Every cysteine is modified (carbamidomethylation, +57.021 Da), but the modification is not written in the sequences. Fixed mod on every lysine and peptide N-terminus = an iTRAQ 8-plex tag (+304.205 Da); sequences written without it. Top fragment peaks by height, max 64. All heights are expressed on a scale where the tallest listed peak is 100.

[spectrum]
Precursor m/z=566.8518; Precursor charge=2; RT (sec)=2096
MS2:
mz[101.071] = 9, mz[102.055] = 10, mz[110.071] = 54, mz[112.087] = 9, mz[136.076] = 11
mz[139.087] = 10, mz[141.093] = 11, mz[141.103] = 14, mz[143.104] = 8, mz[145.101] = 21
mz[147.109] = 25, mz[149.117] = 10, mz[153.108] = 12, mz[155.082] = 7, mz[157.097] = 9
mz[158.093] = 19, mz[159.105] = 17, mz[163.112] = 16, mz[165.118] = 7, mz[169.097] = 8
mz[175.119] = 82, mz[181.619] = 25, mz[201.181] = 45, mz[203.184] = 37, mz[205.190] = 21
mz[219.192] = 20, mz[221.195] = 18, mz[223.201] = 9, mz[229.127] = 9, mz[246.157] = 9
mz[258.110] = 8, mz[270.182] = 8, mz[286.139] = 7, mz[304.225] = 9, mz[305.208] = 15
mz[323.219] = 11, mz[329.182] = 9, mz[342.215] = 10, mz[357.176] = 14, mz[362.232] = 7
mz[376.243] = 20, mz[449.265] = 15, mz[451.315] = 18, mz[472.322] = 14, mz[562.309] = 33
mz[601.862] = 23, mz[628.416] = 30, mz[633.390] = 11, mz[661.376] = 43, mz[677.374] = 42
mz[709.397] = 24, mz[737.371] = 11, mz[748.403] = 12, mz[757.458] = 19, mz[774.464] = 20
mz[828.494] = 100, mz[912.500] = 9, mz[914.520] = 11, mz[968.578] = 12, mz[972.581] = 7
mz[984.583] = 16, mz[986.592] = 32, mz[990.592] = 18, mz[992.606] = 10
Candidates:
#1 AEGVILAR	99%
Molecular formula: C43[13C]7H89N14[15N]O14
Precursor error: -2.5 ppm
Explained intensity: 28%
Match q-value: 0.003
Observed mass: 1131.689 Da
Order not fixed by the main ion series: none
Ion assignments: 102.055 = imm(E) | 112.087 = imm(R-NH3) | 158.093 = y1-NH3 | 175.119 = y1 | 229.127 = y2-NH3 | 246.157 = y2 | 270.182 = internal-GVI | 286.139 = internal-EGV | 342.215 = y3-NH3 | 376.243 = b1 | 472.322 = y4 | 562.309 = b3 | 628.416 = y6 | 661.376 = b4 | 757.458 = y7 | 774.464 = b5

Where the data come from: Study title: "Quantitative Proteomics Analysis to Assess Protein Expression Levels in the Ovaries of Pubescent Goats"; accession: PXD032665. The sample derives from Capra hircus. Experimental condition: strain: Anhui white goat; material: ovary; itraq mix: prepubertal and pubertal ovaries. Protease: trypsin. Source instrument: Q Exactive HF.